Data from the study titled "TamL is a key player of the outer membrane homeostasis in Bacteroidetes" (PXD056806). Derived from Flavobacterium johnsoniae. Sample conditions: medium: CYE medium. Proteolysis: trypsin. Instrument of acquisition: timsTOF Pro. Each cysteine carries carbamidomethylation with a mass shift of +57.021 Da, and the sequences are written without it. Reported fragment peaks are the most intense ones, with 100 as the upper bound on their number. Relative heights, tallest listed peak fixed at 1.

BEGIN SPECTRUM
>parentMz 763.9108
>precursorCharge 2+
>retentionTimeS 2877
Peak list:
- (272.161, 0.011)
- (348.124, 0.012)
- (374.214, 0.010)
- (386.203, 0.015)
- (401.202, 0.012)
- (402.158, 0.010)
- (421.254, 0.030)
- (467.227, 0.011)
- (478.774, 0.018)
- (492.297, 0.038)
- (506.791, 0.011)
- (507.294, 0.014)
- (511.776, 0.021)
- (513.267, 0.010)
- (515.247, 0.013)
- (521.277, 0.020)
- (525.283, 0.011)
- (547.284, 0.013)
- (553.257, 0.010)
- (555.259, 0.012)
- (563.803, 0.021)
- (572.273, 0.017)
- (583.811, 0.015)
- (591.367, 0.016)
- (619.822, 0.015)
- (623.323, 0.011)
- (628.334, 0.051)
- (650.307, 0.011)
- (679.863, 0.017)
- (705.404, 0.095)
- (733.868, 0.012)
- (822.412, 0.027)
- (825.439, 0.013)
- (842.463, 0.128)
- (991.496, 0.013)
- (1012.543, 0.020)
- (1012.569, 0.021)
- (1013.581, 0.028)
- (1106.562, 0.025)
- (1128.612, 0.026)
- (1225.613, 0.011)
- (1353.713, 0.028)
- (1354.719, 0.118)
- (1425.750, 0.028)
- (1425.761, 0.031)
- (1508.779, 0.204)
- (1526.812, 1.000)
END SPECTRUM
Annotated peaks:
421.254 y3
492.297 y4
591.367 y5
705.404 y6
842.463 y7
1012.569 y9
506.791 y9^2+
563.803 y10^2+
628.334 y11^2+
1354.719 y12
1425.761 y13
272.161 b3
401.202 b4
515.247 b5
572.273 b6
822.412 b8
1106.562 b11
825.439 y7-17
619.822 y11-17^2+
1526.812 precursor
Call: TAVENGLHNVAFVR
Reliability: 99%
Runners-up: none found
Mods: none | Theoretical neutral mass: 1525.8001 Da | Error: +4.5 ppm | Matched intensity: 73% | Backbone bonds with an ion: 11 of 13 | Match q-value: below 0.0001 | Protein match: tRNA (guanine-N(7)-)-methyltransferase (trmB, A0A1M5GXB0) | Residues: 89-102 | Taxon: Flavobacterium johnsoniae | Observed mass: 1525.807 Da | Residues whose order the peaks leave open: F12-R14